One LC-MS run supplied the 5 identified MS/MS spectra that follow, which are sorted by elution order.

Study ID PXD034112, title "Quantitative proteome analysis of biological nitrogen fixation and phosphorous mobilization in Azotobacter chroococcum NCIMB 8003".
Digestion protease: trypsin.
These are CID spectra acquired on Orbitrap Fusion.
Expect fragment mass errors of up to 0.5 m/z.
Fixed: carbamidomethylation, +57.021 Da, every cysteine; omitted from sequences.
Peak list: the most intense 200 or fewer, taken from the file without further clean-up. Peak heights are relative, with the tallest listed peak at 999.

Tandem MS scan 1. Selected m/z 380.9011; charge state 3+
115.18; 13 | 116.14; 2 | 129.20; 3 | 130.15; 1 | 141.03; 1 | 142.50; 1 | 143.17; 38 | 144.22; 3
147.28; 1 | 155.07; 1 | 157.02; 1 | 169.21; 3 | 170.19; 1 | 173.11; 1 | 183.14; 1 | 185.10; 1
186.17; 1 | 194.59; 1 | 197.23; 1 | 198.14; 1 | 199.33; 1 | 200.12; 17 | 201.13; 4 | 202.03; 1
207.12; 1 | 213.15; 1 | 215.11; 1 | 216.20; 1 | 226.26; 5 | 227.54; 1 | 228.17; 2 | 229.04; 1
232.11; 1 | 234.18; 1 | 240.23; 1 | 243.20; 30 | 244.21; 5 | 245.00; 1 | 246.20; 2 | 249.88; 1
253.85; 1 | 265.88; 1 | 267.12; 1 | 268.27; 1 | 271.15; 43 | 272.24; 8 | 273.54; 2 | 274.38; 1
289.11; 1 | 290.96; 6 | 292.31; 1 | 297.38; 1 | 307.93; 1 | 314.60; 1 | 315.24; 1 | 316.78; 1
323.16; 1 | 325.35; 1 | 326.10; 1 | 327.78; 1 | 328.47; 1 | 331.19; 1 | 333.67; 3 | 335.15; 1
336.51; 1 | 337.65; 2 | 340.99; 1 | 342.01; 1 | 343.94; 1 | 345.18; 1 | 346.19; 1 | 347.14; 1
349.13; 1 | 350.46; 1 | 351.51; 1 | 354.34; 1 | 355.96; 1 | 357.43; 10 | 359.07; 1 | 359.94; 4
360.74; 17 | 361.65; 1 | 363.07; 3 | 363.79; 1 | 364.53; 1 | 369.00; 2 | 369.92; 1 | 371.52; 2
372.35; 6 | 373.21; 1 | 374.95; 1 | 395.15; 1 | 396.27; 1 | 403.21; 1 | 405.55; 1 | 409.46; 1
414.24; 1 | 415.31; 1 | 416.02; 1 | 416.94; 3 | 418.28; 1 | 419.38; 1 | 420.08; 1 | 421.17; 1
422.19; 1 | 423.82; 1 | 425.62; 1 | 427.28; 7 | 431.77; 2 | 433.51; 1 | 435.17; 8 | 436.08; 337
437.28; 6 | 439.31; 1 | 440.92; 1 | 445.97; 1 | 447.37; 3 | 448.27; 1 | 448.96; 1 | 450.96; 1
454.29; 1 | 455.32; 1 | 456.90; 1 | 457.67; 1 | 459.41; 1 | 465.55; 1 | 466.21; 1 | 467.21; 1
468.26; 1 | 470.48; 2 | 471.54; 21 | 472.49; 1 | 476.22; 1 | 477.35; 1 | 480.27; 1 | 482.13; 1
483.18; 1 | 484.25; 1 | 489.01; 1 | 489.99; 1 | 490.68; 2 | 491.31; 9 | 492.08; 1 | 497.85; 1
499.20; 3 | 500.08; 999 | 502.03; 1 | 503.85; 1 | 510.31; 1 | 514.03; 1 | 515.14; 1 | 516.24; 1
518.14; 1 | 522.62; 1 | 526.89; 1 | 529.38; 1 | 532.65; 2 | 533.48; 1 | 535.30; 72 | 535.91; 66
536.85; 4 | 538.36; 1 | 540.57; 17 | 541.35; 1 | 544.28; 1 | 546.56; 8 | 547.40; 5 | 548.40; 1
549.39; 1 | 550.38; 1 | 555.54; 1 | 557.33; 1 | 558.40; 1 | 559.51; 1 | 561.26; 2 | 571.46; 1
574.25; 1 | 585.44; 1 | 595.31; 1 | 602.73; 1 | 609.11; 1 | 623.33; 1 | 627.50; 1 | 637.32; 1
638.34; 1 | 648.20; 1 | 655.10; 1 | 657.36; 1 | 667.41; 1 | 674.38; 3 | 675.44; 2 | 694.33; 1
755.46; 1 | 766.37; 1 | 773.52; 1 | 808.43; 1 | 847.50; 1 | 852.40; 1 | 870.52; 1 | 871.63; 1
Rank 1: AAGAPVKVNVSK
ID confidence: strong, 90%
Bond coverage: 4 of 11
Precursor neutral mass: 1139.681 Da
Order not shown by the fragments: P5-K12
Ions assigned: 500.08 -> y10++, 436.08 -> y8++, 535.30 -> y11++, 271.15 -> b4, 143.17 -> b2, 243.20 -> a4, 471.54 -> y9++

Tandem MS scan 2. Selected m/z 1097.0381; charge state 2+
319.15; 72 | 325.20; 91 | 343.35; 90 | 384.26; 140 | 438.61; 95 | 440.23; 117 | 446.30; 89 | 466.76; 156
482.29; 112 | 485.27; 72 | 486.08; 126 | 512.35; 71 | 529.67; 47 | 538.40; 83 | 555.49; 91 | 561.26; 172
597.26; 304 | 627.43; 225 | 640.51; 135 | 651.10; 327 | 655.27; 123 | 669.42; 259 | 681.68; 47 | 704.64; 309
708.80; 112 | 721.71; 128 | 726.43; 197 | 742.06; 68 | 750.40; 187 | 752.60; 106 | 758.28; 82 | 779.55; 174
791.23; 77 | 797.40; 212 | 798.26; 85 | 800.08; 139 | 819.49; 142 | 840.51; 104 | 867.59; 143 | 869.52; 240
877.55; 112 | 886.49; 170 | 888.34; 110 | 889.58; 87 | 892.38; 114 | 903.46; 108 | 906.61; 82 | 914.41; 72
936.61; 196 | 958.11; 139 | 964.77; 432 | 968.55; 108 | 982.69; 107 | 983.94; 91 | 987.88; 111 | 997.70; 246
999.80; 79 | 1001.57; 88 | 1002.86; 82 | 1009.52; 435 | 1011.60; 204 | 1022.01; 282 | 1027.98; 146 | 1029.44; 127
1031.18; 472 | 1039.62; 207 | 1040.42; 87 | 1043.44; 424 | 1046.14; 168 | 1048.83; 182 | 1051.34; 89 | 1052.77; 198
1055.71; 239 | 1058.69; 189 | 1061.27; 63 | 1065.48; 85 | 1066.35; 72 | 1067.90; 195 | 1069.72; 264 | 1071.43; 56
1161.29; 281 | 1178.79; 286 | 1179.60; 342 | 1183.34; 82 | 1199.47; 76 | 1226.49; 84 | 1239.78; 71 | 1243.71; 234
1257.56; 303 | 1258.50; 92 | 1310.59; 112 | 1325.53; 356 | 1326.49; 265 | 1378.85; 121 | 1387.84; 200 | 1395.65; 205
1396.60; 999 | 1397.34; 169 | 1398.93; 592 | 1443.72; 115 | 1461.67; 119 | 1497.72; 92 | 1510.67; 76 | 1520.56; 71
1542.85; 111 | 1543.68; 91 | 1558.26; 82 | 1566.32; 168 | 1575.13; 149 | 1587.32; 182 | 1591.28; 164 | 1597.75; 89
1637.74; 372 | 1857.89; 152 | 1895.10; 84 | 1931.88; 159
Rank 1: AAAEAAAGAIAFNQGEVCTAGSR
ID confidence: strong, 90%
Bond coverage: 9 of 22
Precursor neutral mass: 2192.062 Da
Order not shown by the fragments: A1-A6, G8-I10, F12-Q14, G15-E16, C18-A20, S22-R23
Ions assigned: 1396.60 -> y13, 1637.74 -> y16, 1325.53 -> y12, 651.10 -> y6, 1257.56 -> b14, 1326.49 -> y12 iso1, 797.40 -> b10, 750.40 -> y7, 1931.88 -> b21, 1857.89 -> b20-NH3, 819.49 -> y16++, 1443.72 -> b16, 1542.85 -> b17, 1258.50 -> b14 iso1, 325.20 -> b4-H2O, 1543.68 -> b17 iso1, 798.26 -> b10 iso1, 319.15 -> y3, 485.27 -> b6, 1239.78 -> b14-H2O

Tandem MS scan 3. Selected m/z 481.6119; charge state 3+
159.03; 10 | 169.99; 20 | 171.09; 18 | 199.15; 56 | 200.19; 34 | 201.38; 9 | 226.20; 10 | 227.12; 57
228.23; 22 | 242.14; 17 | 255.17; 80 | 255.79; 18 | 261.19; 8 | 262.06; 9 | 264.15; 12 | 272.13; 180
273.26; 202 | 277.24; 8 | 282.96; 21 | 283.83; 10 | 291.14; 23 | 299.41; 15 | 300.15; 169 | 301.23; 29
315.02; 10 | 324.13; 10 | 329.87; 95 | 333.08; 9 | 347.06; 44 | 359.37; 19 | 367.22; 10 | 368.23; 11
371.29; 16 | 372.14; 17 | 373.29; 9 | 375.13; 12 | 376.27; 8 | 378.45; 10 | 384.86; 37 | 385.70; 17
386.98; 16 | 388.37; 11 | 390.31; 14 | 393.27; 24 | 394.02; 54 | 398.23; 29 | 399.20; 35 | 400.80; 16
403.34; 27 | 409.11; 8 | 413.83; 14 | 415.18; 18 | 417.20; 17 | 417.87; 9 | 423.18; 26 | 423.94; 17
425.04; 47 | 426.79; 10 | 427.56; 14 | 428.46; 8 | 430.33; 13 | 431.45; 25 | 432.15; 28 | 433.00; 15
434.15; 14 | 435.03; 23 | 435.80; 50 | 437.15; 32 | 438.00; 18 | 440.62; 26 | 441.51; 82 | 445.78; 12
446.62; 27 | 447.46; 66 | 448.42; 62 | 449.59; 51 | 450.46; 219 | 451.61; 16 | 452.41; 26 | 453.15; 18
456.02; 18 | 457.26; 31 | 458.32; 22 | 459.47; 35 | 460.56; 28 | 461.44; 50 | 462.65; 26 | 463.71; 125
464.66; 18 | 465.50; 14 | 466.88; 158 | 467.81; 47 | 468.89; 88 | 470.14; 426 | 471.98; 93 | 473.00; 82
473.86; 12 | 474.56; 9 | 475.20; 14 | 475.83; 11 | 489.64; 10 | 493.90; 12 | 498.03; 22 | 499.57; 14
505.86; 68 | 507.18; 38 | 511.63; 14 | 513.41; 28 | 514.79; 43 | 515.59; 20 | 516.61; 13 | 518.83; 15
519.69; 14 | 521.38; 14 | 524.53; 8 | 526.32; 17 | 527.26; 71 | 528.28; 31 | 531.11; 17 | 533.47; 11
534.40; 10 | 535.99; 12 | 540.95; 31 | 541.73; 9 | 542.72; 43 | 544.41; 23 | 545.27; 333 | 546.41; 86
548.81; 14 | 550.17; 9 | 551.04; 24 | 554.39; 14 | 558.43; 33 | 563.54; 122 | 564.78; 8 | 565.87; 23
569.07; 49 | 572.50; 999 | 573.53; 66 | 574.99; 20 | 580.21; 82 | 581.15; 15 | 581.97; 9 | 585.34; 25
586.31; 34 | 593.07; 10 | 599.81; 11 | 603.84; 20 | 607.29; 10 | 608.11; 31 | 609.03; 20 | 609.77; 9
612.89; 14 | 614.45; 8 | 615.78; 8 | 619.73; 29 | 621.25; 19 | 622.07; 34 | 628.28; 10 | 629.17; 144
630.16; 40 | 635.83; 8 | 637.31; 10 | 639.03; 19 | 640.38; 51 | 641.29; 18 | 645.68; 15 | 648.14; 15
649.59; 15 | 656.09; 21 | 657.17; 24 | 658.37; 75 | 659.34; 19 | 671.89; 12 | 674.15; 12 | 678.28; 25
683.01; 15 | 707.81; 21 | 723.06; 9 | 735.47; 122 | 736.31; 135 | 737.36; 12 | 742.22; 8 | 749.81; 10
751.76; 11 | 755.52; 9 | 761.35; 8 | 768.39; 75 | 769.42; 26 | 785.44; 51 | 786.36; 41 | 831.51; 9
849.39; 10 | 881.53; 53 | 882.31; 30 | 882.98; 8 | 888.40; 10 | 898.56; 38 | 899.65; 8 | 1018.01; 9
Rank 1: WLDELKLPTTAR
ID confidence: very strong, 99%
Bond coverage: 5 of 11
Precursor neutral mass: 1441.814 Da
Order not shown by the fragments: D3-E4, L5-K6, P8-R12
Ions assigned: 572.50 -> y10++, 545.27 -> y5, 450.46 -> y8++, 273.26 -> y5++, 272.13 -> a2, 300.15 -> b2, 629.17 -> y11++, 563.54 -> y10-H2O++, 329.87 -> y6++, 546.41 -> y5 iso1, 658.37 -> y6, 785.44 -> b6, 898.56 -> b7, 659.34 -> y6 iso1

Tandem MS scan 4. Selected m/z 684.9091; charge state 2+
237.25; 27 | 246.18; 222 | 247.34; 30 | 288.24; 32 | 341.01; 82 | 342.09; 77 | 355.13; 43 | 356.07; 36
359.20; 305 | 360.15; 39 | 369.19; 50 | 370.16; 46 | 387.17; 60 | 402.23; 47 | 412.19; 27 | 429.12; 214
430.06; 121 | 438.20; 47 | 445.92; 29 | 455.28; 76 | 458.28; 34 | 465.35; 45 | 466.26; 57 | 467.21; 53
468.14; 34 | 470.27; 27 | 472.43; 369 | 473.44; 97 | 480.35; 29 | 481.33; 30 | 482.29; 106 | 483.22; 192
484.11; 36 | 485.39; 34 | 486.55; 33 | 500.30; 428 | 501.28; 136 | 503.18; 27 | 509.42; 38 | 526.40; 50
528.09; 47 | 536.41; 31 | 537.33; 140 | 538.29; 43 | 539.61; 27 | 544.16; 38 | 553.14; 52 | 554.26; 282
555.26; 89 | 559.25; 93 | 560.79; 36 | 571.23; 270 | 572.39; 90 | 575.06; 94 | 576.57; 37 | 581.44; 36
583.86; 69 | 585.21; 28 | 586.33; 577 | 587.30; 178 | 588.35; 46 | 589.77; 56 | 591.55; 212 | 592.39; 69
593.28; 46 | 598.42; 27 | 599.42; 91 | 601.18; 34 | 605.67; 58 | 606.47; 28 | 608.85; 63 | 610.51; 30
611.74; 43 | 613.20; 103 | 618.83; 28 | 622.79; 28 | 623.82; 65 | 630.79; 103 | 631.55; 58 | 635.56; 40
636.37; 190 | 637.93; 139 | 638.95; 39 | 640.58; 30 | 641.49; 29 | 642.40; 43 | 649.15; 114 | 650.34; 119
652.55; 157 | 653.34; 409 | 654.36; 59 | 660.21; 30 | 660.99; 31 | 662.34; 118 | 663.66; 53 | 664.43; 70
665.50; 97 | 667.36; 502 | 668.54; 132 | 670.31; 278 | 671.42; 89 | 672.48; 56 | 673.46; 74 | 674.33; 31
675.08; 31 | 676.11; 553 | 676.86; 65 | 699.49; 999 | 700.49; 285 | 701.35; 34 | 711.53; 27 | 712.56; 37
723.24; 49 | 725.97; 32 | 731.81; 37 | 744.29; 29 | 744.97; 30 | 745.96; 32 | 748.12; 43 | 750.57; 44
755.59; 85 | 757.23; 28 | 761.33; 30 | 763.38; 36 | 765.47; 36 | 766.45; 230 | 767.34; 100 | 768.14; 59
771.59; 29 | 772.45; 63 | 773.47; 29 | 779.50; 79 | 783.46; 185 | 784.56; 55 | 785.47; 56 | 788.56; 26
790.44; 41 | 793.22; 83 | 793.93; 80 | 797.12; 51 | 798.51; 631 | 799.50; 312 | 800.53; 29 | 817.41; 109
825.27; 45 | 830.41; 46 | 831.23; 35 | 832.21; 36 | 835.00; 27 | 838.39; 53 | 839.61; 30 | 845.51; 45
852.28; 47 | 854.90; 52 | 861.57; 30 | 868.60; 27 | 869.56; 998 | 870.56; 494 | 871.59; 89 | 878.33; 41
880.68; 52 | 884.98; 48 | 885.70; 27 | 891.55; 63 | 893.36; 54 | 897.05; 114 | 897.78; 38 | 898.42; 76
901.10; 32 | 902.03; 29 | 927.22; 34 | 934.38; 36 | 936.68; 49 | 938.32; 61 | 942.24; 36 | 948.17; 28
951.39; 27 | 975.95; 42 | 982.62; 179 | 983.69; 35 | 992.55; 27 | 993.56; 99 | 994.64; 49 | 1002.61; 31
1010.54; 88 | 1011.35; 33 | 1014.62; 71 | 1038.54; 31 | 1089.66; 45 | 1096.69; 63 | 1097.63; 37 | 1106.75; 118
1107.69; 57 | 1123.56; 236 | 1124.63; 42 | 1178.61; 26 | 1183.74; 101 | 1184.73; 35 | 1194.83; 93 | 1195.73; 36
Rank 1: ANSNLAVLNLLAR
ID confidence: very strong, 99%
Bond coverage: 10 of 12
Precursor neutral mass: 1367.804 Da
Order not shown by the fragments: A1-N2, A12-R13
Ions assigned: 699.49 -> y6, 869.56 -> y8, 798.51 -> y7, 586.33 -> y5, 676.11 -> p-H2O++, 870.56 -> y8 iso1, 500.30 -> b5, 653.34 -> b7-NH3, 472.43 -> y4, 799.50 -> y7 iso1, 359.20 -> y3, 700.49 -> y6 iso1, 554.26 -> b6-NH3, 670.31 -> b7, 571.23 -> b6, 1123.56 -> b11, 766.45 -> b8-NH3, 246.18 -> y2, 483.22 -> b5-NH3, 783.46 -> b8, 982.62 -> y9, 587.30 -> y5 iso1, 501.28 -> b5 iso1, 482.29 -> b5-H2O, 1183.74 -> y11, 767.34 -> b8-NH3 iso1, 993.56 -> b10-NH3, 473.44 -> y4 iso1, 572.39 -> b6 iso1, 555.26 -> b6-NH3 iso1, 671.42 -> b7 iso1, 1010.54 -> b10, 1096.69 -> y10, 387.17 -> b4, 654.36 -> b7-NH3 iso1, 784.56 -> b8 iso1, 994.64 -> b10-NH3 iso1, 1124.63 -> b11 iso1, 360.15 -> y3 iso1, 1097.63 -> y10 iso1, 484.11 -> b5-NH3 iso1, 1184.73 -> y11 iso1, 983.69 -> y9 iso1, 1011.35 -> b10 iso1, 992.55 -> b10-H2O

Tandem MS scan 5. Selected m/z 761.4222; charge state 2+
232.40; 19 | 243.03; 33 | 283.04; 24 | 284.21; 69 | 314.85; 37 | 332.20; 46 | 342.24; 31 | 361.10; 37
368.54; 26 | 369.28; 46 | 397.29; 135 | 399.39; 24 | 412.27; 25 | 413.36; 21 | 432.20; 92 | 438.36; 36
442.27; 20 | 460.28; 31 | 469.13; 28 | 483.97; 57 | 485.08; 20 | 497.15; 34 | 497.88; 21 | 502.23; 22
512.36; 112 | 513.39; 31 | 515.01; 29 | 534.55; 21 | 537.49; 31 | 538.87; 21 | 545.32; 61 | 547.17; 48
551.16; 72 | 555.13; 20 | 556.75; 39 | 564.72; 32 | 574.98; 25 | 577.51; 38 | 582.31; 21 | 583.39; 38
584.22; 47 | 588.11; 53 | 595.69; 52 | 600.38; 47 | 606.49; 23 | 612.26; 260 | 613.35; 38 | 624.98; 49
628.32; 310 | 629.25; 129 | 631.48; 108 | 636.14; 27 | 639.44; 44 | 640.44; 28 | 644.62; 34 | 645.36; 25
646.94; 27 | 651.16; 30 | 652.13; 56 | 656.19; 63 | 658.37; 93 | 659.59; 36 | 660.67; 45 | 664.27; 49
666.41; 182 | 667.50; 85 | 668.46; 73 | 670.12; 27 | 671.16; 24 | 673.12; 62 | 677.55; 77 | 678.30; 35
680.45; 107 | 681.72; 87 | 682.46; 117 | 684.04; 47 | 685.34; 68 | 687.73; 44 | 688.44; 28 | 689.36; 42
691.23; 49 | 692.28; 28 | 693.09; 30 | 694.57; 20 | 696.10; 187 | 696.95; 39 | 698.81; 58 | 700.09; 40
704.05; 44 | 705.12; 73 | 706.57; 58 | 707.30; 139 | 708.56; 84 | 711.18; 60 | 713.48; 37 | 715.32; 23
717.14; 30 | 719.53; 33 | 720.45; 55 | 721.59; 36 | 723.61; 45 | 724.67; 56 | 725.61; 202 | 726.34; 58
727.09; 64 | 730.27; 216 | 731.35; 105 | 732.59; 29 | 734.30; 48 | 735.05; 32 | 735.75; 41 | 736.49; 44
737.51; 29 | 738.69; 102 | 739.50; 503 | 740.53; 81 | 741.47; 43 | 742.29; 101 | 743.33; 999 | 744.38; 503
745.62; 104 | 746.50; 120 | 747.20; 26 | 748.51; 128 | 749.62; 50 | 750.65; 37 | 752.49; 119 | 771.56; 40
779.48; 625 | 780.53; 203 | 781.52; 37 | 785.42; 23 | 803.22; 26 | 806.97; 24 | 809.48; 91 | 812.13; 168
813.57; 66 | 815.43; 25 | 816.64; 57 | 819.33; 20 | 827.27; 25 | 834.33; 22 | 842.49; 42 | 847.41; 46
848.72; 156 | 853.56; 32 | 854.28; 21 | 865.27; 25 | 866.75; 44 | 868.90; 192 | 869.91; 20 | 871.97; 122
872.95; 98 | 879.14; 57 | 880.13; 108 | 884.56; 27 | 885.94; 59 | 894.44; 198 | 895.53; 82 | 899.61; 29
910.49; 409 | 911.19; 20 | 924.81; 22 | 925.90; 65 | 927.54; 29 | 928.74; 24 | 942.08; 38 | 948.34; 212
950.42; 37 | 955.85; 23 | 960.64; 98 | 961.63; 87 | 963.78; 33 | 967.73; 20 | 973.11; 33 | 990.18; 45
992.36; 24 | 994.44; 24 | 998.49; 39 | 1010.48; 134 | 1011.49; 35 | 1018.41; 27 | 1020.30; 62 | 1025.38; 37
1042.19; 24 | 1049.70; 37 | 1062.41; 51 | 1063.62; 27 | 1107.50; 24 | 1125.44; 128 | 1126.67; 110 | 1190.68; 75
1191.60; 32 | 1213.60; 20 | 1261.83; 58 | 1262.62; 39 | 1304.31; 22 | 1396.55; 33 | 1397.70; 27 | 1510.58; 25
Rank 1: AVLIDPAVDPAQAEL
ID confidence: very strong, 99%
Bond coverage: 8 of 14
Precursor neutral mass: 1520.830 Da
Order not shown by the fragments: A1-L3, P6-A7, P10-A11, A13-L15
Ions assigned: 743.33 -> y7, 779.48 -> b8, 744.38 -> y7 iso1, 628.32 -> y6, 780.53 -> b8 iso1, 894.44 -> b9, 397.29 -> b4, 1010.48 -> y10, 629.25 -> y6 iso1, 1125.44 -> y11, 752.49 -> p-H2O++, 512.36 -> b5, 680.45 -> b7, 895.53 -> b9 iso1, 1190.68 -> b12, 284.21 -> b3, 726.34 -> y7-NH3, 332.20 -> y3, 369.28 -> a4, 842.49 -> y8, 1011.49 -> y10 iso1, 1191.60 -> b12 iso1, 460.28 -> y4, 513.39 -> b5 iso1, 1107.50 -> y11-H2O, 442.27 -> y4-H2O